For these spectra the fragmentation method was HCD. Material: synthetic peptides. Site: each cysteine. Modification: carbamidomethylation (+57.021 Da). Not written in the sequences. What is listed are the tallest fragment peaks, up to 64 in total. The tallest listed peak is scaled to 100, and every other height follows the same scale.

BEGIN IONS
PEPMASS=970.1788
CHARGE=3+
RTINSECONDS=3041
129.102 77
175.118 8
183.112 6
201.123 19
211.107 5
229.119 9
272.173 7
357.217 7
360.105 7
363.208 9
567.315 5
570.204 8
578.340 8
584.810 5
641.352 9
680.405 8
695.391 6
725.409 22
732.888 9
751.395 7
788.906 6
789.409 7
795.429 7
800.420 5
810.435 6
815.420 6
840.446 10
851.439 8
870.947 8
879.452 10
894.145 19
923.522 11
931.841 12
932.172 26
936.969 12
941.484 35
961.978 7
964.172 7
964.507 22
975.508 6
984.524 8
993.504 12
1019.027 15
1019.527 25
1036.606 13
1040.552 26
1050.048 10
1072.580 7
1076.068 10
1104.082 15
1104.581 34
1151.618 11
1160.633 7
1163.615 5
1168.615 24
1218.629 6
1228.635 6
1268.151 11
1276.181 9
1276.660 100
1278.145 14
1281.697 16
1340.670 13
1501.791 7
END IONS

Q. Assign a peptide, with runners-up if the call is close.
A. DLKPENLLIDQQGYLQVTDFGFAKR - near certain, 99%

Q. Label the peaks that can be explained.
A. 1276.66: y22^2, 941.48: y8, 1040.55: y9, 932.17: y24^3 M+1, 1168.62: y10, 725.41: y6, 964.51: parent-17^3, 201.12: a2, 894.15: y23^3, 1281.70: y11, 1036.61: b9, 936.97: y16^2, 993.50: y17^2, 931.84: y24^3, 1151.62: b10, 1268.15: b22^2, 923.52: b8, 840.45: y7, 1050.05: y18^2, 879.45: y15^2, 732.89: b13^2, 641.35: y11^2, 229.12: b2, 363.21: y6^2, 578.34: y5, 175.12: y1, 851.44: y22^3, 984.52: b17^2, 357.22: b3, 964.17: parent-18^3, 1501.79: y13, 751.40: y13^2, 815.42: y14^2, 810.44: b7, 211.11: b2-18, 567.32: b10-18^2, 1163.62: y20^2, 584.81: y10^2